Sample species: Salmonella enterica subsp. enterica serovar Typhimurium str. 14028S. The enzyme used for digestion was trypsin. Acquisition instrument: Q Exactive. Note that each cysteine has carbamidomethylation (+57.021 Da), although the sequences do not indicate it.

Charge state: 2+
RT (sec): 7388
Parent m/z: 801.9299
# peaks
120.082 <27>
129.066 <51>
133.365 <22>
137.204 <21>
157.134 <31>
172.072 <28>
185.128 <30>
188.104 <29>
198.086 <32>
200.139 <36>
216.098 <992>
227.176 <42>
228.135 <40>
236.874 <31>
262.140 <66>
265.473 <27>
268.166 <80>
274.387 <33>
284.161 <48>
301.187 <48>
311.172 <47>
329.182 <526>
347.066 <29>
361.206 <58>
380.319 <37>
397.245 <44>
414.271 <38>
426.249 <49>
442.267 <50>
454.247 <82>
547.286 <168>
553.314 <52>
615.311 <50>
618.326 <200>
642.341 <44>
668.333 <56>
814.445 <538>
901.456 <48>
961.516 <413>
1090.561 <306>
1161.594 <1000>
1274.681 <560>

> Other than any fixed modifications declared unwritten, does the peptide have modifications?
No, none.

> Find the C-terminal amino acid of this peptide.
K (lysine).

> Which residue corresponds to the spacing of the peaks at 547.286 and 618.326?
gap=71.040; residue=alanine (A); residue mass=71.037

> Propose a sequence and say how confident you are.
TNILAEFPVAWVDK
How sure: 99%

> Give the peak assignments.
120.082 imm(F)
157.134 int. LA-CO
185.128 int. LA
188.104 a2
198.086 b2-H2O
200.139 int. NI-CO
216.098 b2
227.176 int. IL
228.135 int. NI
262.140 y2
268.166 int. PVA
301.187 a3
311.172 b3-H2O
329.182 b3
361.206 y3
414.271 a4
442.267 b4
454.247 int. PVAW
547.286 y4
553.314 int. PVAWV
618.326 y5
642.341 b6
814.445 y7
961.516 y8
1090.561 y9
1161.594 y10
1274.681 y11